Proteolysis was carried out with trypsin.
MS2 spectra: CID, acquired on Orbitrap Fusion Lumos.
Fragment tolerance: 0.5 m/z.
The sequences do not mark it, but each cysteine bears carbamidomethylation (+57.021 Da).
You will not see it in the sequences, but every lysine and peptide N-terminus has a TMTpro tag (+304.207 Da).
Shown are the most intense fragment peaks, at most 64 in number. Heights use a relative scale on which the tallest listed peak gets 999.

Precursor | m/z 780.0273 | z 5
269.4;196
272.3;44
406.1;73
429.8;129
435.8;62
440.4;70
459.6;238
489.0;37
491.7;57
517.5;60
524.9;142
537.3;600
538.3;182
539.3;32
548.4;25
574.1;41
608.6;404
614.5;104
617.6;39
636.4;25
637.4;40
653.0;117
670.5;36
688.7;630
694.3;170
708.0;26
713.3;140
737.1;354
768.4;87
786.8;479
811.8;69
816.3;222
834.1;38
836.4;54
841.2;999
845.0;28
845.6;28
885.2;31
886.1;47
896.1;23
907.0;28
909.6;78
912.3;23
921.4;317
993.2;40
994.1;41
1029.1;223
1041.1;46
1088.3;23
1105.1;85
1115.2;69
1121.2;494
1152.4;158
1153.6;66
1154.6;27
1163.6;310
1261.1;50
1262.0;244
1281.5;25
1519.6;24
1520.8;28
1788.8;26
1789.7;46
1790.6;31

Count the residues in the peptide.
Peptide length = 34 residues.

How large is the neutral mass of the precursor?
It is 3895.100 Da, since (m/z − 1.00728) × 5 gives that value.

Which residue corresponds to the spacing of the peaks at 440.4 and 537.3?
Subtraction gives 96.9, which matches the residue mass of proline (P) (97.1).

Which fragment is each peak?
y2 +PR at 272.3, y4 +PA at 440.4, y5 +P at 537.3, y5++ at 269.4, y6 +V at 636.4, y15++ at 845.0, y25++ at 1261.1, b4++ at 489.0, b5++ +G at 517.5, b6++ +L at 574.1, b7++ +S at 617.6, b8++ +A at 653.0, b9++ +A at 688.7, b10++ +P at 737.1, b11++ +V at 786.8, b14++ +PTA at 921.4, b19++ at 1105.1, y11++ or b7-H2O++ at 608.6, y5 13C at 538.3

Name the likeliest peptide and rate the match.
- KPAAGLSAAPVPTAPAAGAPLM[+15.9949]DFGNDFVPPAPR, 99%

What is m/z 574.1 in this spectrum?
The m/z 574.1 peak is b6++, meaning the first 6 residues (KPAAGL), charge 2+.

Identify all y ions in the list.
y2, y4, y5, y6, y15 and y25.

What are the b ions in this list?
b4, b5, b6, b7, b8, b9, b10, b11, b14 and b19.

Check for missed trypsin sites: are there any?
None.